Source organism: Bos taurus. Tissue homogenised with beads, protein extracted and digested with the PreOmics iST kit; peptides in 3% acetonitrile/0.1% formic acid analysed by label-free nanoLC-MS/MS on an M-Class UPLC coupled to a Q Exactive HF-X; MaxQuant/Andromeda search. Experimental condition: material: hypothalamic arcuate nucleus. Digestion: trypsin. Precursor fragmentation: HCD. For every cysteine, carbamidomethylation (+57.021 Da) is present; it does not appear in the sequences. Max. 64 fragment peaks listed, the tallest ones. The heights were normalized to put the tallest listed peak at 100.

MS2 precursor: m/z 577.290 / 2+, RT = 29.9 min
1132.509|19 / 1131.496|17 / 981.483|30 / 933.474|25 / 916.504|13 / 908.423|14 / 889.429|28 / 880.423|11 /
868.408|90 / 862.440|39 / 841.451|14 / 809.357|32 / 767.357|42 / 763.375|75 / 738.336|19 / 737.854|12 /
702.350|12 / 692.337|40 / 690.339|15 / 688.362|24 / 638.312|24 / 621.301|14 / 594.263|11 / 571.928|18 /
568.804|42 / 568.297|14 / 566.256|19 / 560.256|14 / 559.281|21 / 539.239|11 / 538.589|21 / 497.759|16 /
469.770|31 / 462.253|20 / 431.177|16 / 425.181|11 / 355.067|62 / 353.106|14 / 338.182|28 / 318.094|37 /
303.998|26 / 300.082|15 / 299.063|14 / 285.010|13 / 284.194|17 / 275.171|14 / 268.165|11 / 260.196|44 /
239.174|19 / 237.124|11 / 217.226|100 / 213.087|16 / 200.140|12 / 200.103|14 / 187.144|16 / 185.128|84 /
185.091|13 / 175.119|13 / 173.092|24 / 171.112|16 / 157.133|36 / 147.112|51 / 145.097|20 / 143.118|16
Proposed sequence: ATLTEEAYQK
Match probability: 99%
Runners-up: -
Modifications: none; Chemical formula: C50H80N12O19; Matched intensity: 19%; Backbone bonds with an ion: 6 of 9; Protein match: Phosphodiesterase (PDE4D, A0AAA9SHV0); Location: 264-273; Taxon: Bos taurus; Neutral mass: 1152.565 Da
What each peak is: a2+ (145.097) | y1+ (147.112) | b2+ (173.092) | b3-H2O+ (268.165) | y2+ (275.171) | y5+ (638.312) | y6+ (767.357) | y7+ (868.408) | y8+ (981.483)